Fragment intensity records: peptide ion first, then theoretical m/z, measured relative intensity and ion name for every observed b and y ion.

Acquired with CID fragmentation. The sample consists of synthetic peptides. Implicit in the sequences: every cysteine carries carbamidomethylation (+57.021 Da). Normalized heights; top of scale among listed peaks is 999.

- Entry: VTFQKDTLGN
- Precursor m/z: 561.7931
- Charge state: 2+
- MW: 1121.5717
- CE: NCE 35
Ion m/z	rel. int.	Ion
190.082	130	y_2
201.123	140	b_2
303.166	80	y_3
404.214	40	y_4
410.714	20	b_7++
461.735	999	y_8++
467.256	20	b_8++
476.250	160	b_4
495.766	40	b_9++
512.259	180	y_9++
519.241	80	y_5
604.345	60	b_5
647.336	280	y_6
719.372	50	b_6
775.394	180	y_7
820.420	110	b_7
922.463	500	y_8
933.504	400	b_8
990.525	230	b_9
1023.511	40	y_9
$$$$

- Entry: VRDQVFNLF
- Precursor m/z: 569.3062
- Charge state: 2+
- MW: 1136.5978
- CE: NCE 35
Ion m/z	rel. int.	Ion
166.086	20	y_1
279.170	80	y_2
393.213	40	y_3
430.225	70	b_7++
486.767	999	b_8++
499.262	30	b_4
519.772	20	y_8++
540.282	130	y_4
598.331	170	b_5
639.350	10	y_5
745.399	140	b_6
859.442	190	b_7
882.436	20	y_7
972.526	190	b_8
$$$$

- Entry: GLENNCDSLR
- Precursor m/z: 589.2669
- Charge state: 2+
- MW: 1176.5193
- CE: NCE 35
Ion m/z	rel. int.	Ion
171.113	64	b_2
175.119	117	y_1
288.203	170	y_2
300.155	96	b_3
375.235	404	y_3
382.671	42	y_6++
414.198	96	b_4
439.693	74	y_7++
490.262	457	y_4
504.214	988	y_8++
528.241	202	b_5
560.756	53	y_9++
650.293	478	y_5
688.272	64	b_6
764.336	489	y_6
803.299	170	b_7
878.378	999	y_7
890.331	53	b_8
1003.415	128	b_9
1007.421	361	y_8
$$$$

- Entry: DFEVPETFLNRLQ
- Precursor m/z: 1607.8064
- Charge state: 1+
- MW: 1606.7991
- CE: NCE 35
Ion m/z	rel. int.	Ion
790.457	10	y_6
891.505	150	y_7
1117.600	80	y_9
1216.668	350	y_10
1345.711	30	y_11
1348.653	140	b_11
1461.737	110	b_12
1492.779	999	y_12
$$$$

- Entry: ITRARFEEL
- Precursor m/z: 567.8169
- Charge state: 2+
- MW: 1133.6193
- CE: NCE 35
Ion m/z	rel. int.	Ion
299.693	40	b_5++
371.240	20	b_3
373.227	10	b_6++
437.748	160	b_7++
460.751	20	y_7++
502.270	150	b_8++
511.275	999	y_8++
537.255	10	y_4
598.378	10	b_5
764.394	50	y_6
$$$$

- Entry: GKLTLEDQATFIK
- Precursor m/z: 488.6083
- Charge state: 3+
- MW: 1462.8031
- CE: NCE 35
Ion m/z	rel. int.	Ion
147.113	90	y_1
186.124	230	b_2
200.631	20	b_4++
254.660	110	y_4++
257.173	40	b_5++
260.197	120	y_2
290.179	50	y_5++
299.208	100	b_3
321.695	260	b_6++
354.208	200	y_6++
379.208	250	b_7++
400.255	280	b_4
407.265	290	y_3
411.721	529	y_7++
443.237	519	b_8++
478.756	450	b_9++
508.313	909	y_4
513.340	420	b_5
529.280	140	b_10++
532.785	310	y_9++
579.350	999	y_5
583.309	200	y_10++
602.814	160	b_11++
639.851	150	y_11++
642.382	490	b_6
659.356	250	b_12++
703.898	10	y_12++
707.409	170	y_6
757.409	170	b_7
822.436	180	y_7
885.468	40	b_8
951.478	30	y_8
956.505	20	b_9
1204.621	10	b_11
$$$$